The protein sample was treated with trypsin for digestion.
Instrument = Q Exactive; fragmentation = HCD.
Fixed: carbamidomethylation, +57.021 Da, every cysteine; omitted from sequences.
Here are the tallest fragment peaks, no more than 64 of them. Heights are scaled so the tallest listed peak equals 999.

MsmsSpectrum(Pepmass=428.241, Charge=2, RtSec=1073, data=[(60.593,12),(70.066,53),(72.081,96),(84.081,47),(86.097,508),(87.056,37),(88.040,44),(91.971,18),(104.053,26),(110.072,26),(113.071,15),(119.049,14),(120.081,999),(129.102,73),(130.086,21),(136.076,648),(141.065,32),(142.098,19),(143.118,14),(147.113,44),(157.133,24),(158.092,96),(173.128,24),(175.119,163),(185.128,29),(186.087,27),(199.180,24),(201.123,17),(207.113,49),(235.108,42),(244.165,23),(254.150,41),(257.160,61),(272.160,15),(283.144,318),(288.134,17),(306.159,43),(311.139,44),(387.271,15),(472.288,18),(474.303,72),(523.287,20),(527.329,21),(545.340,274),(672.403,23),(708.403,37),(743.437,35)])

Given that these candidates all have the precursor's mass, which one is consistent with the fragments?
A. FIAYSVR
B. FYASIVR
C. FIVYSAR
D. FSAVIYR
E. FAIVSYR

B
The b and y ions that match come to 2 for A, 6 for B, 3 for C, 3 for D and 2 for E.

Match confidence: 98%
Marked peaks: y1 175.119 | y3 387.271 | y4 474.303 | y5 545.340 | y6 708.403 | b2 311.139 | y1-17 158.092 | y2-17 257.160 | y5-18 527.329 | a2 283.144 | internal SI-28 173.128 | internal SI 201.123 | internal YA-28 207.113 | internal YA 235.108 | internal ASI-18 254.150 | internal ASI 272.160 | imm V 72.081 | imm L/I 86.097 | imm F 120.081 | imm Y 136.076